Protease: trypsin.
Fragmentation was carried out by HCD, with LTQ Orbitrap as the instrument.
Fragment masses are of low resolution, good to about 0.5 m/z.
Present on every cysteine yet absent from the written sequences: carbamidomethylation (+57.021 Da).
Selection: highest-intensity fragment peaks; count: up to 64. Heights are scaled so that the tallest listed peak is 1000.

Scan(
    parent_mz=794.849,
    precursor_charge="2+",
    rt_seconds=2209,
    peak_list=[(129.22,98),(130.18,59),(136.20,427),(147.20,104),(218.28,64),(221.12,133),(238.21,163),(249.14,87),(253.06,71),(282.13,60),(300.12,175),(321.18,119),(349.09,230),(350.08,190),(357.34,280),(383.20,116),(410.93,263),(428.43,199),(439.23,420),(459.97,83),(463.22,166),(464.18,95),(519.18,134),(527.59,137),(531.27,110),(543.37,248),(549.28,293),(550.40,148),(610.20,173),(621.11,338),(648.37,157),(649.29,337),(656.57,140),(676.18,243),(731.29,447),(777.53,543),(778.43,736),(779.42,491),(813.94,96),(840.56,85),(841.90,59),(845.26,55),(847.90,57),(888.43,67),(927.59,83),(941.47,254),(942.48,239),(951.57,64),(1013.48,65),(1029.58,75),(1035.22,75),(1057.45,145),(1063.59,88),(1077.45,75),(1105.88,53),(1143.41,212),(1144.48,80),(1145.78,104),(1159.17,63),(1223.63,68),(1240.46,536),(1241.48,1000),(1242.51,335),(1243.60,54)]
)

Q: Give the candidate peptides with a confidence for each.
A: YGQPSDYPAGENYK
Est. probability: 99%

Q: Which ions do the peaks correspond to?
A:
ion	m/z
b2	221.12
a3	321.18
b3	349.09
y5	610.20
y11²⁺	621.11
y7	778.43
y8	941.47
y10	1143.41
y10 isotope	1144.48
y11	1240.46

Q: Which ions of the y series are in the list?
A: y5, y7, y8, y10 and y11.

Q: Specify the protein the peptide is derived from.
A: Alpha-mannosidase (man2a1, A0A0R4IVS5), residues 543 to 556.

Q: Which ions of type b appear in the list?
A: b2 and b3.

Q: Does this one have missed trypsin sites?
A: Zero missed sites.